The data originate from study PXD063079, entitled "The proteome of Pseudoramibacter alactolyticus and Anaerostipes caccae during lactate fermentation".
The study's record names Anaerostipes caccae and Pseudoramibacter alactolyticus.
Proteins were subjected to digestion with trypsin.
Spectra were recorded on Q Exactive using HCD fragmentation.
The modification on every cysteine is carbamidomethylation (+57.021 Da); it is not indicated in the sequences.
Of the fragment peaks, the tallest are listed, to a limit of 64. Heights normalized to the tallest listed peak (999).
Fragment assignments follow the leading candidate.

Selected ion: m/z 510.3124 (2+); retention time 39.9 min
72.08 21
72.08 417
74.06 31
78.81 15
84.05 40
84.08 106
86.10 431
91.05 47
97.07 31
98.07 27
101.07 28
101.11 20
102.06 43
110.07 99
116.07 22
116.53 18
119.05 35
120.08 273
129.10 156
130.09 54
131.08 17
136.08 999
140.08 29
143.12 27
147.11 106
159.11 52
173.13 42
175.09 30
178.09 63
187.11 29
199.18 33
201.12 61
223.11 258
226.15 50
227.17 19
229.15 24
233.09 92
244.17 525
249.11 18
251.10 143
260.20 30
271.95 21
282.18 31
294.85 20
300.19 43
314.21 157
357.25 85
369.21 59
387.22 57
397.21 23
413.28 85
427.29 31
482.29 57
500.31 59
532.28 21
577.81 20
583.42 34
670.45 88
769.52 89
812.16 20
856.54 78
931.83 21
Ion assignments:
  147.11 y1
  244.17 y2
  357.25 y3
  583.42 y5
  670.45 y6
  769.52 y7
  251.10 b2
  129.10 y1-H2O
  130.09 y1-NH3
  226.15 y2-H2O
  233.09 b2-H2O
  532.28 b5-H2O
  223.11 a2
  159.11 SV-CO internal
  173.13 SL-CO internal
  187.11 SV internal
  199.18 LI-CO internal
  201.12 SL internal
  227.17 LI internal
  282.18 VSL-H2O internal
  300.19 VSL internal
  314.21 SLI internal
  387.22 SVSL internal
  413.28 VSLI internal
  427.29 SLII internal
  72.08 imm(V)
  84.08 imm(K-NH3)
  86.10 imm(L/I)
  101.11 imm(K)
  136.08 imm(Y)
Best match: YSVSLIIPK
Confidence: 0.99
Mods: none
Elemental formula: C49H82N10O13
Theoretical neutral mass: 1018.6063 Da
Mass error: +3.9 ppm
Explained intensity: 76%
Bonds covered: 6 of 8
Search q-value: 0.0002
Protein's organism: Anaerostipes caccae
Neutral mass: 1018.610 Da